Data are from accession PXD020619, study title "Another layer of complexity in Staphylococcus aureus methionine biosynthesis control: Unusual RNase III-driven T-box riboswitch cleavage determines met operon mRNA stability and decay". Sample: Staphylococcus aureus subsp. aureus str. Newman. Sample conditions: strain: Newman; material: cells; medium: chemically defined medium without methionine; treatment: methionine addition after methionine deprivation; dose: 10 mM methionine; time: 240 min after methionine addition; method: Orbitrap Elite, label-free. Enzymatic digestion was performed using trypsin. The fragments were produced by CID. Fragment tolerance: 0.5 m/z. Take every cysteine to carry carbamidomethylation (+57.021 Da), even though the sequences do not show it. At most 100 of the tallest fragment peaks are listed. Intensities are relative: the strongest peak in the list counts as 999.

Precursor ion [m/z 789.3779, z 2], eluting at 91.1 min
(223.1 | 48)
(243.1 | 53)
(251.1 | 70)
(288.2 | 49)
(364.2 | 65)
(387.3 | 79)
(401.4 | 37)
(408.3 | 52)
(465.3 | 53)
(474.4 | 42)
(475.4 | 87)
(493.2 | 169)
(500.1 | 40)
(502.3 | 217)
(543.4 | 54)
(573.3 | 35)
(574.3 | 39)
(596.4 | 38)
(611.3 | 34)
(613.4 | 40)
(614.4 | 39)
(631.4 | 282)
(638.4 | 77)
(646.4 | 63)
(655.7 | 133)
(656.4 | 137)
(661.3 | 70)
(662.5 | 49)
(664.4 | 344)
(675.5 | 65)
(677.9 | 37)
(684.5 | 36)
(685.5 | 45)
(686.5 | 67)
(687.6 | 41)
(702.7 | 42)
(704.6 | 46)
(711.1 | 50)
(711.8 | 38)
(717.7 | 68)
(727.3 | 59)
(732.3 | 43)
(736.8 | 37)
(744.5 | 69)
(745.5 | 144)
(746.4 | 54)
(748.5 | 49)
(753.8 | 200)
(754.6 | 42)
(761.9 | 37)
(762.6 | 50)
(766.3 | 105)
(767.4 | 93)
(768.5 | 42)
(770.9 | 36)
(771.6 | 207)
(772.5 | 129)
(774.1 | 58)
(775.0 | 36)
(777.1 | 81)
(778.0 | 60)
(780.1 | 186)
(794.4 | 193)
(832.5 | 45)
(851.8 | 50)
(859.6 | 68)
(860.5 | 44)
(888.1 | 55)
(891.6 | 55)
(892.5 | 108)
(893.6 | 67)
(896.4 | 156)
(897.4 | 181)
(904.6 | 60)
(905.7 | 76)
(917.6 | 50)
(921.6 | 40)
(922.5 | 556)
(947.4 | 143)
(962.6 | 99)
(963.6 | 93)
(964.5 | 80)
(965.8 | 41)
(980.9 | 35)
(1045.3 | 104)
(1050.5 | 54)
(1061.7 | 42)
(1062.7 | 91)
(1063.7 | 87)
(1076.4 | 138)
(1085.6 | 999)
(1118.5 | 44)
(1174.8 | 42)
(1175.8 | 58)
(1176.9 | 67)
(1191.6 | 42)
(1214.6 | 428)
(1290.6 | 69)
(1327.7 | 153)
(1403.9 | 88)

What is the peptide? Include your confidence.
{"SYLEYQYEDVLR": 0.99}

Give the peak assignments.
223.1: a2 | 251.1: b2 | 288.2: y2 | 364.2: b3 | 387.3: y3 | 465.3: a4 | 475.4: b4-H2O | 493.2: b4 | 502.3: y4 | 543.4: y8^2+ | 613.4: y5-H2O | 631.4: y5 | 638.4: b5-H2O | 656.4: b5 | 664.4: y10^2+ | 766.3: b6-H2O | 794.4: y6 | 904.6: y7-H2O | 922.5: y7 | 947.4: b7 | 1076.4: b8 | 1085.6: y8 | 1191.6: b9 | 1214.6: y9 | 1290.6: b10 | 1327.7: y10

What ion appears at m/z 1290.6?
Assignment for m/z 1290.6: b10, i.e. the first 10 residues (SYLEYQYEDV), charge 1+.